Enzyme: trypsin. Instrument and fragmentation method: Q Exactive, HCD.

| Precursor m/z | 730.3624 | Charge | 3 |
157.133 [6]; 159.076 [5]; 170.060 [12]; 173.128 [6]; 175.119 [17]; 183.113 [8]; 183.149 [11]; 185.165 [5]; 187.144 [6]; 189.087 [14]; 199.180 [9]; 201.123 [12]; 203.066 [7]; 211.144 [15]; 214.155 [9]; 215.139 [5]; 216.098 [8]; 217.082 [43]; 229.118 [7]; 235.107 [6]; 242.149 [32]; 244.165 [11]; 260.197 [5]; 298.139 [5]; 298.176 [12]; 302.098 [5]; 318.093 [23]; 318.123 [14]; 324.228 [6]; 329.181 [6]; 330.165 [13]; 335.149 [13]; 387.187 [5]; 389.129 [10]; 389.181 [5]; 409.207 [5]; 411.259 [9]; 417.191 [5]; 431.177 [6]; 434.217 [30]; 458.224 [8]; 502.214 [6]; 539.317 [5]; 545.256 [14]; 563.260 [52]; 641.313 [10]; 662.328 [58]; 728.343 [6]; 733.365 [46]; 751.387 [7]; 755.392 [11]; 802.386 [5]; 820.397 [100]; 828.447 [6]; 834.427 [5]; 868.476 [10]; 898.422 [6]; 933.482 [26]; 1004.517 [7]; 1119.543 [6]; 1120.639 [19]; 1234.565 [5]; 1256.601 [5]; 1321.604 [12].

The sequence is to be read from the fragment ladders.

The precursor's neutral mass is 2188.065 Da, given m/z 730.3624 and charge 3+.

We read the y series from the C-terminus, starting from water plus a proton (19.018):
y1 175.119: +156.101 = R
y2 335.149: +160.030 = C(+57.02)
y3 434.217: +99.068 = V
y4 563.260: +129.043 = E
y5 662.328: +99.068 = V
y6 733.365: +71.037 = A
y7 820.397: +87.032 = S
y8 933.482: +113.085 = L/I
y9 1004.517: +71.035 = A
y10 1119.543: +115.026 = D
y11 1234.565: +115.022 = D
y12 1321.604: +87.039 = S
Beyond the last y ion, up to the whole peptide (MH+): 867.47 = an unassigned stretch

Series: b; read from: N-terminus; start: a proton (1.007):
b2 217.082: +216.075 = perhaps D + T, or E + S (order unknown)
b3 330.165: +113.083 = L/I
b4 458.224: +128.059 = Q
b5 545.256: +87.032 = S
b7 755.392: +210.136 = perhaps L/I + P (order unknown)
b8 868.476: +113.084 = L/I
b 1256.601: +388.125 = an unassigned stretch

That gives [gap 216.075]LQS[gap 210.136]LSDDALSAVEVC[Carbamidomethyl]R; these steps do not settle the rest. Leu and Ile weigh the same, so both are written L.

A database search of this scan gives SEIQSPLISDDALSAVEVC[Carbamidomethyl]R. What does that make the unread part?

SE weighs 216.075, for the gap of 216.075.
PL weighs 210.137, for the gap of 210.136.
Its calculated mass is 2188.068 Da, and the precursor gives 2188.065.

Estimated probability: 99%
Identified fragments:
SA internal 159.076
IS-CO internal 173.128
y_1 175.119
IS-H2O internal 183.113
PL-CO internal 183.149
a_2 189.087
IS internal 201.123
SD internal 203.066
PL internal 211.144
IQ-CO internal 214.155
QS internal 216.098
b_2 217.082
VE internal 229.118
IQ internal 242.149
SPL internal 298.176
DDA internal 302.098
SDD internal 318.093
y_2-NH3 318.123
PLI internal 324.228
IQS internal 329.181
b_3 330.165
y_2 335.149
DALS internal 387.187
SDDA internal 389.129
SPLI internal 411.259
y_3-NH3 417.191
ISDD internal 431.177
y_3 434.217
b_4 458.224
b_5 545.256
y_4 563.260
PLISDD internal 641.313
y_5 662.328
y_6 733.365
b_7 755.392
y_7-H2O 802.386
y_7 820.397
b_8 868.476
y_8 933.482
y_9 1004.517
y_10 1119.543
y_11 1234.565
b_12 1256.601
y_12 1321.604